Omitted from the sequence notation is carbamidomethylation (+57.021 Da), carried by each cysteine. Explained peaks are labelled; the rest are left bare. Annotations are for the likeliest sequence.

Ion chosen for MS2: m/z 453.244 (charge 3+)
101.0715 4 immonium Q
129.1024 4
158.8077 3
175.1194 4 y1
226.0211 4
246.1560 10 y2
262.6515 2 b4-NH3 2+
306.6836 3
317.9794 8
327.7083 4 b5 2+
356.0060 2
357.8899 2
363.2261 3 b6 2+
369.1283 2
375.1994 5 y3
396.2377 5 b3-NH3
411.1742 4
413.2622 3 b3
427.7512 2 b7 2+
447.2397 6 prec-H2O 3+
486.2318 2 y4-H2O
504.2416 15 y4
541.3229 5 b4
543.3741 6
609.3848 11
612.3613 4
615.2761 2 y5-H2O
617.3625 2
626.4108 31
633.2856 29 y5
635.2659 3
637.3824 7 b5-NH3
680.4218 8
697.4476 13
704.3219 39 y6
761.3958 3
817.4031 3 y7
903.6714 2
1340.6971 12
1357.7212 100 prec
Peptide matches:
- RKQQLAEEEAR: 0.99
Modified residues: none; Molecular formula: C55H96N20O20; Theoretical neutral mass: 1356.7110 Da; From protein: Inverted formin-2 (INF2, Q27J81); Measured neutral mass: 1356.710 Da; Residues the ladder does not order: R1-Q3

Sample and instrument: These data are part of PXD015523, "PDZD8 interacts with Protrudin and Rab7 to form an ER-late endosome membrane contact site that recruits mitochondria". The sample is from Homo sapiens. The digestion used trypsin. Instrument: Q Exactive Plus. Multiply charged fragments may be listed at their singly charged m/z, since the data were charge-deconvoluted.